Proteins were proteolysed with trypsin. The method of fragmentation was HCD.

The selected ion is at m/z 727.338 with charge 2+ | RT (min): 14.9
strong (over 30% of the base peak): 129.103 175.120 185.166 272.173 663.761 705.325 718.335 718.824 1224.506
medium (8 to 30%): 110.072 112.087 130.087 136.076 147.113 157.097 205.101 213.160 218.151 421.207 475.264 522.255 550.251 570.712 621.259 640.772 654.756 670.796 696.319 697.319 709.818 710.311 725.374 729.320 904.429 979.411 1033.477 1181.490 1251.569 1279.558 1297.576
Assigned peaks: 175.120 -> y1, 475.264 -> y4, 904.429 -> y7, 1033.477 -> y8, 621.259 -> y10^2, 670.796 -> y11^2, 213.160 -> b2, 421.207 -> b4, 550.251 -> b5, 979.411 -> b8, 1279.558 -> b11, 185.166 -> a2, 522.255 -> a5, 1251.569 -> a11, 718.335 -> parent-H2O^2, 718.824 -> parent-NH3^2, 129.103 -> internal VG-CO, 157.097 -> internal VG, 110.072 -> immonium H, 112.087 -> immonium R-NH3, 136.076 -> immonium Y
Best candidate: IVGEEHYETAQR with a sodium ion in place of a proton (+21.982 Da); the site is not settled [strong]
Neutral mass: 1452.661 Da